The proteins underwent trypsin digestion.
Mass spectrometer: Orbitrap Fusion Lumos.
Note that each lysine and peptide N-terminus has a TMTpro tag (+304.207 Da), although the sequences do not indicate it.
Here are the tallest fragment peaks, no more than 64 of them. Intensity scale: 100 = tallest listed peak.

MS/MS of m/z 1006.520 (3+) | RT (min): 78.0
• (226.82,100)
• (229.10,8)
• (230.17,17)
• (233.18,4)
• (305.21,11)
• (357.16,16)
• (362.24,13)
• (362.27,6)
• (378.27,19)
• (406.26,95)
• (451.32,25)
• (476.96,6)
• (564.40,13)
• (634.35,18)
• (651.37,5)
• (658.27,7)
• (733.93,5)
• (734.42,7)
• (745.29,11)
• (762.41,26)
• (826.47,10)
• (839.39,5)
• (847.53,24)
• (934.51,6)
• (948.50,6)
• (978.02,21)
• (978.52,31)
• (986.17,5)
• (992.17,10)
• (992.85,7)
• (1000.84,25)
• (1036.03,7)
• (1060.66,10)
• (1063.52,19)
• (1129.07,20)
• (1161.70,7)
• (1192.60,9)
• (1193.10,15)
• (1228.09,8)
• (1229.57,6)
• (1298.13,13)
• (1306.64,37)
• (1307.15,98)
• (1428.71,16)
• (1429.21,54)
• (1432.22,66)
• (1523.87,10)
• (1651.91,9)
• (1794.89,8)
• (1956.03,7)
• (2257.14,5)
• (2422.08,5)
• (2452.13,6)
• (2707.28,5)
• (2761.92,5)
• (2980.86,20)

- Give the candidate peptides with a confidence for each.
  TPMQWDSSEQGGFTTGRPWLK
Posterior probability: 0.99

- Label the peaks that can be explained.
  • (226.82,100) unknown
• (229.10,8) unknown
• (230.17,17) unknown
• (233.18,4) unknown
• (305.21,11) tag ion
• (357.16,16) int(PMQ)
• (362.24,13) unknown
• (362.27,6) unknown
• (378.27,19) a1
• (406.26,95) b1
• (451.32,25) y1
• (476.96,6) unknown
• (564.40,13) y2
• (634.35,18) b3
• (651.37,5) unknown
• (658.27,7) int(PMQWD)
• (733.93,5) y10^2+
• (734.42,7) a4
• (745.29,11) unknown
• (762.41,26) b4
• (826.47,10) y12^2+
• (839.39,5) unknown
• (847.53,24) y4
• (934.51,6) y14^2+
• (948.50,6) b5
• (978.02,21) y15^2+
• (978.52,31) y15^2+ iso1
• (986.17,5) unknown
• (992.17,10) unknown
• (992.85,7) unknown
• (1000.84,25) precursor-NH3^3+
• (1036.03,7) unknown
• (1060.66,10) y6
• (1063.52,19) b6
• (1129.07,20) unknown
• (1161.70,7) y7
• (1192.60,9) y18^2+
• (1193.10,15) y18^2+ iso1
• (1228.09,8) unknown
• (1229.57,6) unknown
• (1298.13,13) y20-NH3^2+
• (1306.64,37) y20^2+
• (1307.15,98) y20^2+ iso1
• (1428.71,16) unknown
• (1429.21,54) unknown
• (1432.22,66) unknown
• (1523.87,10) y11
• (1651.91,9) y12
• (1794.89,8) unknown
• (1956.03,7) unknown
• (2257.14,5) unknown
• (2422.08,5) unknown
• (2452.13,6) unknown
• (2707.28,5) unknown
• (2761.92,5) unknown
• (2980.86,20) unknown

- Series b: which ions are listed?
  b1, b3, b4, b5 and b6.

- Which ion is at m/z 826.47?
  The peak at m/z 826.47 is the ion y12^2+, which here means the last 12 residues (QGGFTTGRPWLK), charge 2+.

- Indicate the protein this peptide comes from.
  Alpha-amylase (malA, Q6MKU9), residues 419 to 439.

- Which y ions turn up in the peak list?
  y1, y2, y4, y6, y7, y10, y11, y12, y14, y15, y18 and y20.